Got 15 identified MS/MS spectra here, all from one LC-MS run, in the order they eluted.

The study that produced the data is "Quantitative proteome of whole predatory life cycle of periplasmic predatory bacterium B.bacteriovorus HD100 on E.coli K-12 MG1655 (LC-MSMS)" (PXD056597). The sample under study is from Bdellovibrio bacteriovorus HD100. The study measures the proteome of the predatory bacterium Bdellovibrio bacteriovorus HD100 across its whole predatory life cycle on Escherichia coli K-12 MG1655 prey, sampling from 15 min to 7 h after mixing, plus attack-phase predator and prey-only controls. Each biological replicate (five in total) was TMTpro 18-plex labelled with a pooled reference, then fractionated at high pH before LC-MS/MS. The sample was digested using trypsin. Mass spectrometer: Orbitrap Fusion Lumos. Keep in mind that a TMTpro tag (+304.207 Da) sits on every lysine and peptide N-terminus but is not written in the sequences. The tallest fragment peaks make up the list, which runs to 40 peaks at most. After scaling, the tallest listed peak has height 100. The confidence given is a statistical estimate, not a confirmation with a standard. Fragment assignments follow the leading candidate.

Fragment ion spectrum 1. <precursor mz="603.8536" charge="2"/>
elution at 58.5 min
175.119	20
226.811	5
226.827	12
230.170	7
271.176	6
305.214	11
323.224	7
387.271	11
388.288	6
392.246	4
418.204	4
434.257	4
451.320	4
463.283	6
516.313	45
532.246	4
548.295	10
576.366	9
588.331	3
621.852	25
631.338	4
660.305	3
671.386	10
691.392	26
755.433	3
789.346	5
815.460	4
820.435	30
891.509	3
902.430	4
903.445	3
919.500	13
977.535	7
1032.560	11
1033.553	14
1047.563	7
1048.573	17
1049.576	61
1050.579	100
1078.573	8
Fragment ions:
175.119	y1 +R
387.271	y3 +VI
516.313	y4 +E
631.338	y5 +D
815.460	y7 +AI
392.246	b1 +S
463.283	b2 +A
576.366	b3 +I
691.392	b4 +D
820.435	b5 +E
919.500	b6 +V
271.176	y2-17
891.509	a6
305.214	whole tag
Candidates, best first: {"SAIDEVIR": "99%"}
Mass error: -1.2 ppm
Share of listed intensity explained: 36%
Residues the ladder does not order: none
Further peaks fit a co-eluting peptide: ENFKDVPAIEQNAGDR (4+, m/z 603.58): y4 418.204, y5 532.246, b2 548.295, y6 660.305, y7 789.346, y8 902.430

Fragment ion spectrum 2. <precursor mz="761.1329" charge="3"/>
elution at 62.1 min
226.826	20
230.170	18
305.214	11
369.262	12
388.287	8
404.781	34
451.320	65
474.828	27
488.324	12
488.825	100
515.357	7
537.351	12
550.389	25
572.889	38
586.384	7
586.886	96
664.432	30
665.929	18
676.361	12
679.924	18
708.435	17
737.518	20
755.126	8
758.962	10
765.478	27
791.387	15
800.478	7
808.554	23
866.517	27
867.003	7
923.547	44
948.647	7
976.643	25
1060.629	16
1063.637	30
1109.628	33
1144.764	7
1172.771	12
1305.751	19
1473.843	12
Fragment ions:
451.320	y1 +K
550.389	y2 +V
664.432	y3 +N
765.478	y4 +T
923.547	y6 +GT
1109.628	y7 +W
1305.751	y9 +PV
1473.843	y11 +PA
737.518	b1 +K
369.262	b1^2
808.554	b2 +A
404.781	b2^2
976.643	b4 +PA
488.825	b4^2
537.351	b5^2 +P
1172.771	b6 +V
586.886	b6^2
679.924	b7^2 +W
708.435	b8^2 +G
758.962	b9^2 +T
800.478	b10-18^2
948.647	a4
1144.764	a6
755.126	parent-18^3
305.214	whole tag
Candidates, best first: {"KAPAPVWGTTNVK": "99%"}
Mass error: -0.3 ppm
Share of listed intensity explained: 72%
Residues the ladder does not order: P3-A4

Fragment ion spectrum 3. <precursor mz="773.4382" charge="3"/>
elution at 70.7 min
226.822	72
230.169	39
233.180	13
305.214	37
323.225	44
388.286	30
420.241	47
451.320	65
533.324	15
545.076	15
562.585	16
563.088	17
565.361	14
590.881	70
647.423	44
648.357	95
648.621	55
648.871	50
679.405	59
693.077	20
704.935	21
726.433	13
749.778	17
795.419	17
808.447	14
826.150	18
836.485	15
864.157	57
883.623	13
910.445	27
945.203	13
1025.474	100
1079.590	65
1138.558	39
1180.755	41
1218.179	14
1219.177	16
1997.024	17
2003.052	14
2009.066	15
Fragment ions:
451.320	y1 +K
883.623	y2 +K
1180.755	y5 +PAE
590.881	y5^2
647.423	y6^2 +L
704.935	y7^2 +D
420.241	b1 +D
533.324	b2 +L
648.357	b3 +D
795.419	b4 +F
910.445	b5 +D
1025.474	b6 +D
1138.558	b7 +L
305.214	whole tag
Candidates, best first: {"DLDFDDLPAEKK": "99%"}
Mass error: -2.6 ppm
Share of listed intensity explained: 46%
Residues the ladder does not order: P8-E10

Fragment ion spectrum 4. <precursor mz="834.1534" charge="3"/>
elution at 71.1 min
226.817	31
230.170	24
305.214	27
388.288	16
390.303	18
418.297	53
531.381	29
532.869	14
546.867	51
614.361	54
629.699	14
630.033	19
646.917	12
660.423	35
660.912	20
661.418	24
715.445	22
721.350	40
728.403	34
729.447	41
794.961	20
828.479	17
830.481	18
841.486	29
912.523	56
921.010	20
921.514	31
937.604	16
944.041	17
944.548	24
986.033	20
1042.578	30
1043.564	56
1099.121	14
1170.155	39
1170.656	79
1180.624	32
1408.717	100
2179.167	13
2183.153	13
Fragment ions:
614.361	y6
728.403	y7 +N
841.486	y8 +L
912.523	y9 +A
1043.564	y10 +M
1180.624	y11 +H
1408.717	y13 +PM
921.010	y14^2 +K
418.297	b1 +L
531.381	b2 +I
660.423	b3 +E
546.867	b4^2 +K
660.912	b6^2 +PM
729.447	b7^2 +H
794.961	b8^2 +M
830.481	b9^2 +A
944.041	b11^2 +LN
390.303	a1
828.479	parent-17^3
305.214	whole tag
661.418	b6^2 isotope
921.514	y14^2 isotope
944.548	b11^2 isotope
Candidates, best first: {"LIEKPMHMALNPSVGVR": "99%"}
Mass error: +2.8 ppm
Share of listed intensity explained: 66%
Residues the ladder does not order: P5-M6, P12-R17

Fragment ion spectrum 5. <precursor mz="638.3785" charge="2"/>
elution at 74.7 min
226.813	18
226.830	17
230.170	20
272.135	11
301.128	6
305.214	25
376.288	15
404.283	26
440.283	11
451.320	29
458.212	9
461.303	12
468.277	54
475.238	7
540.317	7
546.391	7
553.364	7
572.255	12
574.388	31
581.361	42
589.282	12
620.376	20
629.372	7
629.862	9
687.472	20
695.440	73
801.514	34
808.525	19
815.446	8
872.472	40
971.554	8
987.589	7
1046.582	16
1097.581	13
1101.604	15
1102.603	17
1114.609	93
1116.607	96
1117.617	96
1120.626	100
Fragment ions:
475.238	y3 +WNR
589.282	y4 +N
815.446	y6 +LL
872.472	y7 +G
404.283	b1 +V
461.303	b2 +G
574.388	b3 +L
687.472	b4 +L
801.514	b5 +N
987.589	b6 +W
272.135	y2-17
458.212	y3-17
572.255	y4-17
376.288	a1
546.391	a3
629.372	parent-18^2
629.862	parent-17^2
305.214	whole tag
Candidates, best first: {"VGLLNWNR": "99%"}
Mass error: +0.4 ppm
Share of listed intensity explained: 27%
Residues the ladder does not order: N7-R8

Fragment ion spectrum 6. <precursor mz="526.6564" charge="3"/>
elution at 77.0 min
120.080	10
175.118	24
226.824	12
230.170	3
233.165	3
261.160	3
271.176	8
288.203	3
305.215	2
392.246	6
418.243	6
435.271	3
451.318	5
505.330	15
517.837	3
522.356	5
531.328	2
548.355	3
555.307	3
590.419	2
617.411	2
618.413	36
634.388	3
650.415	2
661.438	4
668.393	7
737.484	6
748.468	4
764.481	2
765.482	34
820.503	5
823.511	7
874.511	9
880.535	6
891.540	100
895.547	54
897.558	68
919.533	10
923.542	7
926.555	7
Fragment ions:
451.318	y1 +K
522.356	y2 +A
650.415	y3 +Q
392.246	b1 +S
555.307	b2 +Y
668.393	b3 +L
505.330	y2-17
120.080	imm. F
305.215	whole tag
Candidates, best first: {"SYLFLQAK": "90%"}
Mass error: -0.0 ppm
Share of listed intensity explained: 11%
Residues the ladder does not order: F4-L5

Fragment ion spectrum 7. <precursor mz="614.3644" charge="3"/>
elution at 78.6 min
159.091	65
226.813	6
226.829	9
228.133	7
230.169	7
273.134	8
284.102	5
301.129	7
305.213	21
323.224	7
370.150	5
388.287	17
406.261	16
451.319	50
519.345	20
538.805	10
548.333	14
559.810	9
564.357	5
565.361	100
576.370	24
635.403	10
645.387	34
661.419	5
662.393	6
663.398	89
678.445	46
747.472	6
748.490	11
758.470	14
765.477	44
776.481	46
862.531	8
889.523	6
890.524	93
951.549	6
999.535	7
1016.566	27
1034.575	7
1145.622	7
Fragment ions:
451.319	y1 +K
565.361	y2 +N
678.445	y3 +L
765.477	y4 +S
951.549	y5 +W
406.261	b1 +T
519.345	b2 +L
576.370	b3 +G
663.398	b4 +S
776.481	b5 +I
890.524	b6 +N
548.333	y2-17
661.419	y3-17
747.472	y4-18
645.387	b4-18
758.470	b5-18
1145.622	b8-18
635.403	a4
748.490	a5
862.531	a6
228.133	internal IN
273.134	internal NW-28
301.129	internal NW
159.091	imm. W
305.213	whole tag
Candidates, best first: {"TLGSINWSLNK": "99%"}
Mass error: +0.5 ppm
Share of listed intensity explained: 85%
Residues the ladder does not order: none

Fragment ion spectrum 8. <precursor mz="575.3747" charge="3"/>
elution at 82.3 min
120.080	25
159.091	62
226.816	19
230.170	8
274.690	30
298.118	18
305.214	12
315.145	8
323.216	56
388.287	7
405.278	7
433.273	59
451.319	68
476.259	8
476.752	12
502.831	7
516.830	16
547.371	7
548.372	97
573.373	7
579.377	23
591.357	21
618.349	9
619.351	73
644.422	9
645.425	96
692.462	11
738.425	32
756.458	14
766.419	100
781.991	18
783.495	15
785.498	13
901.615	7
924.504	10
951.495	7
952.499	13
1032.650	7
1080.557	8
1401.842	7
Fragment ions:
451.319	y1 +K
579.377	y3 +GA
692.462	y4 +L
901.615	b5
1032.650	b6 +M
516.830	b6^2
573.373	b7^2 +L
305.214	whole tag
Candidates, best first: {"RTLLLMLGAK": "90%"}
Mass error: -1.0 ppm
Share of listed intensity explained: 15%
Residues the ladder does not order: R1-L5, G8-A9
Further peaks fit a co-eluting peptide: QWFWQPPK (3+, m/z 575.66): y2 548.372, b2 619.351, y3 645.425, b3 766.419, b4 952.499, b5 1080.557

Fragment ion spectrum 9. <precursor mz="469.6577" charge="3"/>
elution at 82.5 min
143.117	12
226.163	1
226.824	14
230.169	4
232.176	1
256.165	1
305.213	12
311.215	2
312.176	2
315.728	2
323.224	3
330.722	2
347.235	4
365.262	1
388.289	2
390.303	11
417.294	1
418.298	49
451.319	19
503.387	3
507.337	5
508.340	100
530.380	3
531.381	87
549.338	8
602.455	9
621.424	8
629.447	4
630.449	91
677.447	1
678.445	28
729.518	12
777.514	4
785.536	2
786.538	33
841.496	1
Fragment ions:
451.319	y1 +K
226.163	y1^2
508.340	y2 +G
621.424	y3 +L
311.215	y3^2
678.445	y4 +G
777.514	y5 +V
418.298	b1 +I
531.381	b2 +L
630.449	b3 +V
729.518	b4 +V
786.538	b5 +G
390.303	a1
503.387	a2
602.455	a3
256.165	internal VVG
305.213	whole tag
Candidates, best first: {"ILVVGLGK": "99%"}
Mass error: -0.4 ppm
Share of listed intensity explained: 87%
Residues the ladder does not order: none

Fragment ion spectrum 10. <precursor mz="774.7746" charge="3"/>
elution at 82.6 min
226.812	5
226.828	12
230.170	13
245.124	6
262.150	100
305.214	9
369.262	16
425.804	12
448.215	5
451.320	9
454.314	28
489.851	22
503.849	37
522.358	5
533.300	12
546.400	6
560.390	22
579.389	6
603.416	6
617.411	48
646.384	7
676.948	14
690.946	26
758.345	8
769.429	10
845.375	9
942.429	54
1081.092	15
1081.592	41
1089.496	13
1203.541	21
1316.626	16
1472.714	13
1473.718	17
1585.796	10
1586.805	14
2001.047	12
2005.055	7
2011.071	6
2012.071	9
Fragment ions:
262.150	y2 +SR
448.215	y4 +AD
758.345	y6 +FY
845.375	y7 +S
942.429	y8 +P
1089.496	y9 +F
1203.541	y10 +N
1316.626	y11 +I
1472.714	y13 +GV
1585.796	y14 +I
369.262	b1^2 +K
425.804	b2^2 +I
454.314	b3^2 +G
503.849	b4^2 +V
560.390	b5^2 +I
617.411	b6^2 +N
690.946	b7^2 +F
245.124	y2-17
305.214	whole tag
1473.718	y13 isotope
1586.805	y14 isotope
Candidates, best first: {"KIGVINFPSFYADSR": "99%"}
Mass error: -0.4 ppm
Share of listed intensity explained: 69%
Residues the ladder does not order: F10-Y11, A12-D13, S14-R15

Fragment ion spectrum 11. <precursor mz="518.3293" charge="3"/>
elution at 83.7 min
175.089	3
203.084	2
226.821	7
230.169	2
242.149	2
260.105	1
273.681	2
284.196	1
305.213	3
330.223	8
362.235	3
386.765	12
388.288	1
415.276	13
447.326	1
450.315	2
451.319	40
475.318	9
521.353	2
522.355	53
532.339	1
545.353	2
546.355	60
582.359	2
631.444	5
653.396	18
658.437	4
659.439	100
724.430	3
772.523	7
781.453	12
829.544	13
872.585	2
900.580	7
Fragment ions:
451.319	y1 +K
522.355	y2 +A
653.396	y3 +M
724.430	y4 +A
781.453	y5 +G
362.235	b1 +G
475.318	b2 +L
546.355	b3 +A
659.439	b4 +L
772.523	b5 +I
829.544	b6 +G
900.580	b7 +A
447.326	a2
631.444	a4
872.585	a7
175.089	internal AM-28
203.084	internal AM
242.149	internal IGA
260.105	internal GAM
284.196	internal LIG
305.213	whole tag
Candidates, best first: {"GLALIGAMAK": "99%"}
Mass error: -0.4 ppm
Share of listed intensity explained: 86%
Residues the ladder does not order: none

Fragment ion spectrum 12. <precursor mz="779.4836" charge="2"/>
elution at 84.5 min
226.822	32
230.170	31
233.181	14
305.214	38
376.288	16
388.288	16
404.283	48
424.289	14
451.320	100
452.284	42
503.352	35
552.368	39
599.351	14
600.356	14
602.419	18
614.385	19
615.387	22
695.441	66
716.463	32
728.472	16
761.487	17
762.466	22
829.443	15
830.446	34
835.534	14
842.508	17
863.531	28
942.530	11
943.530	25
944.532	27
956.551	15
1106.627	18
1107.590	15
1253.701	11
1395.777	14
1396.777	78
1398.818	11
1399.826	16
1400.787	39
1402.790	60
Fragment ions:
451.320	y1 +K
695.441	y3 +PF
842.508	y4 +F
956.551	y5 +N
404.283	b1 +V
503.352	b2 +V
602.419	b3 +V
716.463	b4 +N
863.531	b5 +F
376.288	a1
835.534	a5
305.214	whole tag
Candidates, best first: {"VVVNFPFK": "99%"}
Mass error: -3.2 ppm
Share of listed intensity explained: 38%
Residues the ladder does not order: P6-F7

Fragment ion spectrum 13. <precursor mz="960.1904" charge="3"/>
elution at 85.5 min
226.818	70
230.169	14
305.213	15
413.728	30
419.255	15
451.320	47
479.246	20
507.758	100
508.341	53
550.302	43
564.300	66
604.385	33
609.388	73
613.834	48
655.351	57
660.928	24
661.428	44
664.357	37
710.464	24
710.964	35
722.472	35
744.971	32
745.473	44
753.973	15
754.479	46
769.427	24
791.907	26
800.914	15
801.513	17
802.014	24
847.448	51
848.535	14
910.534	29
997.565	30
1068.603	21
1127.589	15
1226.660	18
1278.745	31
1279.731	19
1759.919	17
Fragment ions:
451.320	y1 +K
508.341	y2 +G
609.388	y3 +T
722.472	y4 +L
910.534	y6 +GM
997.565	y7 +S
1068.603	y8 +A
1278.745	y10 +PL
769.427	b4
413.728	b5^2 +G
479.246	b6^2 +M
507.758	b7^2 +G
1127.589	b8 +L
564.300	b8^2
1226.660	b9 +V
613.834	b9^2
664.357	b10^2 +T
800.914	b12^2 +WS
655.351	b10-18^2
791.907	b12-18^2
305.213	whole tag
Candidates, best first: {"AQQHGMGLVTWSPLASGMLTGK": "99%"}
Mass error: +0.1 ppm
Share of listed intensity explained: 58%
Residues the ladder does not order: A1-H4, W11-S12, P13-L14, G17-M18

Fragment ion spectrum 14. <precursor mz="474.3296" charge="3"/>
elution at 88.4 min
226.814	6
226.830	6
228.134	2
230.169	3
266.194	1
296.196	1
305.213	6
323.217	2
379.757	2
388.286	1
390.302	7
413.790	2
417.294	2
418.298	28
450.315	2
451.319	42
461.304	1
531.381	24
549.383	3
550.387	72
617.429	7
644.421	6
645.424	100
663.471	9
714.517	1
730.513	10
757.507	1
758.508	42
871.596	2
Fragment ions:
451.319	y1 +K
550.387	y2 +V
663.471	y3 +I
418.298	b1 +I
531.381	b2 +L
645.424	b3 +N
758.508	b4 +L
871.596	b5 +I
390.302	a1
617.429	a3
730.513	a4
228.134	internal LN
305.213	whole tag
Candidates, best first: {"ILNLIVK": "99%"}
Mass error: -0.3 ppm
Share of listed intensity explained: 90%
Residues the ladder does not order: none

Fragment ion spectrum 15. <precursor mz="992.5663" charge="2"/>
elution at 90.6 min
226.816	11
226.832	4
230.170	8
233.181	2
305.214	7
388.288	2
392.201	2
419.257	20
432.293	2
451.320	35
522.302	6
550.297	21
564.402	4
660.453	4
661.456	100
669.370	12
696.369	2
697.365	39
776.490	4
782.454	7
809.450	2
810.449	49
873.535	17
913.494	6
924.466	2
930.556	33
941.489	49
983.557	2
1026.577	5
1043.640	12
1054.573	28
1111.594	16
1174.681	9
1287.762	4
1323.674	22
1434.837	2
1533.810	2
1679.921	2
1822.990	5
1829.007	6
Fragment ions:
451.320	y1 +K
564.402	y2 +L
661.456	y3 +P
776.490	y4 +D
873.535	y5 +P
930.556	y6 +G
1043.640	y7 +L
1174.681	y8 +M
1287.762	y9 +L
1434.837	y10 +F
419.257	b1 +N
550.297	b2 +M
697.365	b3 +F
810.449	b4 +L
941.489	b5 +M
1054.573	b6 +L
1111.594	b7 +G
1323.674	b9 +PD
1533.810	b11 +PL
924.466	b5-17
522.302	a2
669.370	a3
782.454	a4
913.494	a5
1026.577	a6
983.557	parent-18^2
392.201	internal MFL
305.214	whole tag
Candidates, best first: {"NMFLMLGPDPLK": "99%"}
Mass error: -0.1 ppm
Share of listed intensity explained: 91%
Residues the ladder does not order: none